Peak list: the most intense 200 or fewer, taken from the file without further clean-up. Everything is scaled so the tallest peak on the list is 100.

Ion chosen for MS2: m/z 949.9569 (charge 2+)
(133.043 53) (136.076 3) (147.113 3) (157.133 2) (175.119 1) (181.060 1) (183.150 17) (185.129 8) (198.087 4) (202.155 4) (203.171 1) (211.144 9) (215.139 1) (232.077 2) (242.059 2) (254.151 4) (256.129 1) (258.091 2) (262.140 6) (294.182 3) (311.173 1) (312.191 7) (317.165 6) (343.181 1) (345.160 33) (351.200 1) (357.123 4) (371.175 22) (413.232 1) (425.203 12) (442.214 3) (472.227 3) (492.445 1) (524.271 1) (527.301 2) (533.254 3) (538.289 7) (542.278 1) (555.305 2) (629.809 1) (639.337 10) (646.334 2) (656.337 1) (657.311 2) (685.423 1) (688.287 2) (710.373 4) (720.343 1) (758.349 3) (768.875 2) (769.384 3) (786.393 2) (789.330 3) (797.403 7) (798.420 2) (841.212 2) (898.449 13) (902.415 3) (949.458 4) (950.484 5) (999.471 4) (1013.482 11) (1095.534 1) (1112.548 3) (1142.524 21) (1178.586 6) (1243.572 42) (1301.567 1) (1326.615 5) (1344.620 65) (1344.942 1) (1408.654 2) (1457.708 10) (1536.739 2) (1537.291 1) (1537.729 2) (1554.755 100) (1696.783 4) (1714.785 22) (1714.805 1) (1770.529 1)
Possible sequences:
1. LAC[Carbamidomethyl]PITTEDTSATLYDK (prob. 99%)
Modified residues: carbamidomethylation on C3
Matched intensity: 86%
Bonds covered: 15 of 16
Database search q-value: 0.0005
Species: Enterobacter cloacae
Neutral mass: 1897.899 Da
What each peak is: 133.043 immonium C(cam), 136.076 immonium Y, 147.113 y1, 157.133 a2, 183.150 internal PI-CO, 185.129 b2, 211.144 internal PI, 215.139 internal IT, 232.077 internal AC[Carbamidomethyl], 258.091 internal C[Carbamidomethyl]P, 262.140 y2, 294.182 internal PIT-H2O, 312.191 internal PIT, 317.165 a3, 345.160 b3, 371.175 internal C[Carbamidomethyl]PI, 425.203 y3, 442.214 b4, 472.227 internal C[Carbamidomethyl]PIT, 538.289 y4, 542.278 internal PITTE, 639.337 y5, 657.311 internal PITTED, 710.373 y6, 720.343 y13-H2O++, 768.875 y14-H2O++, 769.384 y14-H2O++ iso1, 797.403 y7, 798.420 y7 iso1, 898.449 y8, 1013.482 y9, 1142.524 y10, 1243.572 y11, 1326.615 y12-H2O, 1344.620 y12, 1457.708 y13, 1536.739 y14-H2O, 1537.729 y14-H2O iso1, 1554.755 y14, 1696.783 y15-H2O, 1714.785 y15

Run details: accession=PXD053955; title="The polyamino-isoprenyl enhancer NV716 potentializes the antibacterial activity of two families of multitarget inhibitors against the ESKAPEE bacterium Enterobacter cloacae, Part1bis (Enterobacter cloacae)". The sample originates from Enterobacter cloacae. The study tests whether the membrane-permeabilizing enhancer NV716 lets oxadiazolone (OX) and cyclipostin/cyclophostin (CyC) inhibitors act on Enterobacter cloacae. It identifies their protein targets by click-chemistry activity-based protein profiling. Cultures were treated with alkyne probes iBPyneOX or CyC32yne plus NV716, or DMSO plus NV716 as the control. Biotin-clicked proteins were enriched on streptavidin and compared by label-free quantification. Experimental condition: strain: ATCC 23355; material: cell lysate; extract: streptavidin enrichment of click-labelled proteins. Protease used: trypsin. MS instrument: Q Exactive Plus. These are deconvoluted peaks, so an ion of higher charge, the precursor included, can appear at its 1+ m/z.